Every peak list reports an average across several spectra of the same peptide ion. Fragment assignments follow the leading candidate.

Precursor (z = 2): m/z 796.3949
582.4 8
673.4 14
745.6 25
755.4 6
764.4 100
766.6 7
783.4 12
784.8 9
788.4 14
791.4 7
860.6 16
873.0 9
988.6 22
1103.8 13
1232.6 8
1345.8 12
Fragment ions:
| m/z | ion |
|---|---|
| 582.4 | y4 |
| 745.6 | y5 |
| 860.6 | y6 |
| 988.6 | y7 |
| 1103.8 | y8 |
| 1232.6 | y9 |
| 1345.8 | y10 |
| 673.4 | y10^2+ |
What it could be:
1. VM(+15.99)LEDKDYFLFR 99%
Modifications: oxidation on M2; Intensity explained: 42%; Residues the ladder does not order: V1-M2, F9-R12

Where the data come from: Sample source (organism): Danio rerio. How were the ions fragmented? By CID. The fragment scans are low resolution (about ±0.5 m/z).